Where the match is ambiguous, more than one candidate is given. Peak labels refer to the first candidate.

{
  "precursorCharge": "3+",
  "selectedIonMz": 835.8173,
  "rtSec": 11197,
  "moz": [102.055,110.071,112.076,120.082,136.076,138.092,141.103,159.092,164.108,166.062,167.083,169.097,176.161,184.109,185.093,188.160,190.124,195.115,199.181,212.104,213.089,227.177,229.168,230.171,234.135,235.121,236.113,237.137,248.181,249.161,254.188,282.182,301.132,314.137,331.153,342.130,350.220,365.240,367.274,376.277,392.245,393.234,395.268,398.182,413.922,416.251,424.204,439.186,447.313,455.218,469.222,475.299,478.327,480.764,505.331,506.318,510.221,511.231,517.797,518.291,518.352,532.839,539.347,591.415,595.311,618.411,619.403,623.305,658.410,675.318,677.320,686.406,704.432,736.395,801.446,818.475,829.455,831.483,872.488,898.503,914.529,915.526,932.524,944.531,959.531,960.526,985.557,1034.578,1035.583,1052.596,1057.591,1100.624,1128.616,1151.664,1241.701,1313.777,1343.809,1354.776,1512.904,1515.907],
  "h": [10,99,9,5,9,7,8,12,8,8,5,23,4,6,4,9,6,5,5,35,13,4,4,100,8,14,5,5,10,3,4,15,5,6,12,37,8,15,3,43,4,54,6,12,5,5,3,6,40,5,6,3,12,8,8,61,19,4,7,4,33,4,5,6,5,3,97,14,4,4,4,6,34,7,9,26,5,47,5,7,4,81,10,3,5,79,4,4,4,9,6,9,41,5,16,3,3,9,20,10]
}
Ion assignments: 376.277 is y1 +K[+229.1629], 447.313 is y2 +A, 518.352 is y3 +A, 704.432 is y4 +W, 818.475 is y5 +N, 915.526 is y6 +P, 1052.596 is y7 +H, 1151.664 is y8 +V, 393.234 is b1 +[+229.1629]-Y, 506.318 is b2 +I, 619.403 is b3 +L, 831.483 is b5 +PD, 960.526 is b6 +E, 1128.616 is b8 +PA, 1241.701 is b9 +I, 1354.776 is b10 +I, 801.446 is y5-NH3, 898.503 is y6-NH3, 365.240 is a1, 478.327 is a2, 1100.624 is a8, 141.103 is internal PA-CO, 169.097 is internal PA, 184.109 is internal PN-CO, 185.093 is internal PD-CO, 199.181 is internal IL-CO, 212.104 is internal PN, 213.089 is internal PD, 227.177 is internal IL, 235.121 is internal HP, 237.137 is internal VH, 282.182 is internal PAI, 301.132 is internal NW, 342.130 is internal PDE, 350.220 is internal IVH, 395.268 is internal PAII, 398.182 is internal PNW, 439.186 is internal PDEP, 455.218 is internal LPDE, 469.222 is internal PNWA, 510.221 is internal PDEPA, 623.305 is internal PDEPAI, 102.055 is imm E, 110.071 is imm H, 136.076 is imm Y, 159.092 is imm W, 230.171 is whole tag
Proposed sequence: [+229.1629]-YILPDEPAIIVHPNWAAK[+229.1629], 0.99
Modifications: a TMT 6/10/11-plex tag on the N-terminus and a TMT 6/10/11-plex tag on K18 | Chemical formula: C114[13C]8H187N25[15N]2O29 | Error: +4.1 ppm | Intensity explained: 80% | Cleavages seen: 15 of 17 | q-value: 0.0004 | From protein: Cell division cycle and apoptosis regulator protein 1 (Ccar1, Q8CH18) | Location: 718-735 | Precursor neutral mass: 2504.430 Da | Stretches of unproven order: P4-D5, P7-A8

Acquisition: The sample comes from Mus musculus. The study asks how a stem-loop in the 5' UTR of mouse Hoxa9 mRNA recruits ribosomes through rRNA expansion segment ES9S. RNA-protein complexes were pulled down with 4xS1m-aptamer fusion RNAs (Hoxa9 elements P3 and P4 in C3H/10T1/2 cell lysate; Hoxa9 IRES180 and an unrelated viral IRES in E11.5 embryo lysate) against an aptamer-only control, and quantified by TMT 6plex. Digestion enzyme: trypsin. Instrument used: LTQ Orbitrap Elite. Fragmentation used: HCD.